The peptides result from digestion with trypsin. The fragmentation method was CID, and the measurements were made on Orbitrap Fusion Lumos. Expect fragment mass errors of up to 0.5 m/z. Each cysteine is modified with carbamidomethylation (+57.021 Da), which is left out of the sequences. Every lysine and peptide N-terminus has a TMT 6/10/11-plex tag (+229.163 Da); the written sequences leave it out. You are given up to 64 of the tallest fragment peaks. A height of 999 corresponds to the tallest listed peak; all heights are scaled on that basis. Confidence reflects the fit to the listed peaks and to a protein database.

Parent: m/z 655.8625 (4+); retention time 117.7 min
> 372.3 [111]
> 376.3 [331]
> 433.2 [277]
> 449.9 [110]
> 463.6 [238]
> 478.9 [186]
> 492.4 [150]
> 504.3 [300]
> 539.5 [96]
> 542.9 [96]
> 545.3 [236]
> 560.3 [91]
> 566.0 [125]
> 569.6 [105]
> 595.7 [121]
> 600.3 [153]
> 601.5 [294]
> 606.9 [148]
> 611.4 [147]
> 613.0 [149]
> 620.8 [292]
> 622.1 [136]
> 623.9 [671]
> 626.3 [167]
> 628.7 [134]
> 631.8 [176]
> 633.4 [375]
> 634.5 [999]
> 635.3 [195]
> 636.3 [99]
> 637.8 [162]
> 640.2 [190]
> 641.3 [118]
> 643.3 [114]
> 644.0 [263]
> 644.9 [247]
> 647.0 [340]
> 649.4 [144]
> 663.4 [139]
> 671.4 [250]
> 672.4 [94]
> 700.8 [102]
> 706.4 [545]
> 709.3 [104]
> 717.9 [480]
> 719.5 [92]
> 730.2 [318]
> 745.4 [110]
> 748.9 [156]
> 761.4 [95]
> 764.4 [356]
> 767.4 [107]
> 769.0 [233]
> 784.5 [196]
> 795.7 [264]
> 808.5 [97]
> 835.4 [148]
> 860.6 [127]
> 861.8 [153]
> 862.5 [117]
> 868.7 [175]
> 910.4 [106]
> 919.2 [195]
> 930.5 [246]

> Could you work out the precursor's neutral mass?
With 1.00728 as the proton mass, (m/z − 1.00728) × 4 = 2619.421 Da.

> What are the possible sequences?
VTAVALTDSVHNVWHQEAGK 99%

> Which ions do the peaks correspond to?
y1 376.3, y2 433.2, y3 504.3, y4 633.4, y5 761.4, y10^2+ 717.9, y11^2+ 767.4, y13^2+ 868.7, y14^2+ 919.2, b4 600.3, b5 671.4, b6 784.5, b12^2+ 719.5, b13^2+ 769.0, b15^2+ 930.5, b17^3+ 706.4, b18^3+ 730.2, b5 M+1 672.4

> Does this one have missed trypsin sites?
No, none.